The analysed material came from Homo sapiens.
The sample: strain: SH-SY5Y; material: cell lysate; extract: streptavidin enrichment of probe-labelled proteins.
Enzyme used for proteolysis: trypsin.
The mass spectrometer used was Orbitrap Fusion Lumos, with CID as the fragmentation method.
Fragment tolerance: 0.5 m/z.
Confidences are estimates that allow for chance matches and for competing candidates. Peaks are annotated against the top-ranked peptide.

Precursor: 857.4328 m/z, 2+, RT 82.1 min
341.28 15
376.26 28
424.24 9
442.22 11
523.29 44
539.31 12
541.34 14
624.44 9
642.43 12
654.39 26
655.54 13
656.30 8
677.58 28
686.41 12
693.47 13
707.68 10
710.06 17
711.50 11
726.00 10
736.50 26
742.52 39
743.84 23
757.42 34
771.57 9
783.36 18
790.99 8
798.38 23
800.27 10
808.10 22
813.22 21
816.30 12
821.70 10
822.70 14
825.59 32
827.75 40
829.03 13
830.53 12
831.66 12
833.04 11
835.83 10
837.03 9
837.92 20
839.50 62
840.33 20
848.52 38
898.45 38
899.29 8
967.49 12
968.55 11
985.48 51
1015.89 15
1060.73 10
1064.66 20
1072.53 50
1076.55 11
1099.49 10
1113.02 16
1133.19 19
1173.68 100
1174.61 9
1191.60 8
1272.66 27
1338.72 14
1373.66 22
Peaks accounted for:
  341.28 b3
  376.26 y1
  424.24 b4-H2O
  442.22 b4
  523.29 y2
  541.34 b5
  624.44 b6-H2O
  642.43 b6
  654.39 y3
  655.54 y3 isotope
  711.50 b7-H2O
  783.36 y4
  798.38 b8-H2O
  848.52 parent-H2O++
  898.45 y5
  899.29 y5 isotope
  967.49 y6-H2O
  985.48 y6
  1072.53 y7
  1173.68 y8
  1174.61 y8 isotope
  1191.60 b11
  1272.66 y9
  1338.72 b12
  1373.66 y10
First choice: NLLTVTSSDEMM[+15.9949]K[+229.1629]
Match confidence: almost certain
Modified residues: oxidation on M12 and a TMT 6/10/11-plex tag on K13 | Formula: C68[13C]4H125N16[15N]O26S2 | Theoretical neutral mass: 1712.8528 Da | Error: -1.0 ppm | Intensity explained: 47% | Bond coverage: 10 of 12 | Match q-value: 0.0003 | Residues whose order the peaks leave open: N1-L3